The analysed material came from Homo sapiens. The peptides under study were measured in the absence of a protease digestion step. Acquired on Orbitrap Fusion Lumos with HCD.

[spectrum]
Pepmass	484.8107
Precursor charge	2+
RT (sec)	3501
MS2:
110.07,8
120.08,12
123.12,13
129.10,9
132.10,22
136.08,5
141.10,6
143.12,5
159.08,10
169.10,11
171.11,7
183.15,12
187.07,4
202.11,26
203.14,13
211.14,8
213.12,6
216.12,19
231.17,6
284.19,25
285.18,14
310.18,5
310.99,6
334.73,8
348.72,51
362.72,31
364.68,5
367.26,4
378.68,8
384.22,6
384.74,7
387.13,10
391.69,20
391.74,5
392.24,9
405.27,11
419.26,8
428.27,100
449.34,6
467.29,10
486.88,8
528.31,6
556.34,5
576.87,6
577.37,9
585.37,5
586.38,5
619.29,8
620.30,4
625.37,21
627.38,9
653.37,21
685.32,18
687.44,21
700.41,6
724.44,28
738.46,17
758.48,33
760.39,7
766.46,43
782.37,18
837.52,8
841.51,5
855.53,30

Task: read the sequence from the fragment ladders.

A precursor at m/z 484.8107 with charge 2+ means a neutral mass of 967.607 Da.

y ladder from the C-terminus, baseline water + proton = 19.018:
y1 132.10: +113.08 = L/I
y2 231.17: +99.07 = V
y 687.44: +456.27 = a gap that this step does not resolve
y 758.48: +71.04 = A
y 855.53: +97.05 = P
From the end of the y ladder to the whole peptide (MH+): 113.08 = L/I

Start at 1.007 (a proton) and follow the b series from the N-terminus:
b2 211.14: +210.13 = perhaps L/I + P (order unknown)
b 625.37: +414.23 = a gap that this step does not resolve
b 738.46: +113.09 = L/I
b 837.52: +99.06 = V
Remaining mass between the last b ion and MH+ - H2O: 113.08 = L/I

From b 625.37, y 687.44 and the neutral mass: 343.19 = a gap that this step does not resolve

Partial sequence: LPA[343.19]LVL. Any L could be I.

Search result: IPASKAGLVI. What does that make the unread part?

Gap 343.19 -> SKAG (343.186)
The whole peptide comes to 967.607 Da, against 967.607 measured.

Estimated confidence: 0.95
Ion assignments: 132.10 (y1) | 183.15 (a2) | 211.14 (b2) | 231.17 (y2) | 384.22 (int PASK) | 419.26 (b9^2) | 428.27 (y9^2) | 625.37 (b7) | 687.44 (y7) | 738.46 (b8) | 758.48 (y8) | 837.52 (b9) | 855.53 (y9)